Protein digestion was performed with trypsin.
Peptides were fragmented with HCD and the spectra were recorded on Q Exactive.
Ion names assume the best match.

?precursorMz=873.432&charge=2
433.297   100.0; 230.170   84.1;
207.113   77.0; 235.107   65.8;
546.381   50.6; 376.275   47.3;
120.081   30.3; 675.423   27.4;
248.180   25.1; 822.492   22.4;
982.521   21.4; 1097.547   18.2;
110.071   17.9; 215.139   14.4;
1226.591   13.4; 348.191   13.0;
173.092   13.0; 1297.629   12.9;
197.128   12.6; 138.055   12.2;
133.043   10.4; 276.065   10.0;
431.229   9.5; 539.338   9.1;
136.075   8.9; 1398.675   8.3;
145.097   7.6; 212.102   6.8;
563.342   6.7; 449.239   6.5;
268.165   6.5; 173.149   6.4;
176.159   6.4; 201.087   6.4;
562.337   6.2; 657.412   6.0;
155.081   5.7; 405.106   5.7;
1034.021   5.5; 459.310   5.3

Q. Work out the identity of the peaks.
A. 376.28 = y1 +K[TMT6plex], 433.30 = y2 +G, 546.38 = y3 +L, 675.42 = y4 +E, 822.49 = y5 +F, 982.52 = y6 +C[Carbamidomethyl], 1097.55 = y7 +D, 1226.59 = y8 +E, 1297.63 = y9 +A, 1398.68 = y10 +T, 235.11 = b2 +SF, 348.19 = b3 +L, 449.24 = b4 +T, 657.41 = y4-H2O, 431.23 = b4-H2O, 207.11 = a2, 145.10 = internal-TA-CO, 155.08 = internal-TA-H2O, 173.09 = internal-TA, 197.13 = internal-LT-H2O, 201.09 = internal-AE, 215.14 = internal-LT, 276.07 = internal-DC[Carbamidomethyl], 405.11 = internal-EDC[Carbamidomethyl], 120.08 = imm. F, 133.04 = imm. C(cam), 230.17 = cleaved tag

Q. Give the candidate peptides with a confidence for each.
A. SFLTAEDC[Carbamidomethyl]FELGK[TMT6plex] [secure, 99%]

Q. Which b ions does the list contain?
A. b2, b3 and b4.

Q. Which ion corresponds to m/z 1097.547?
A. mz=1097.547; ion=y7; description=the last 7 residues (DCFELGK), charge 1+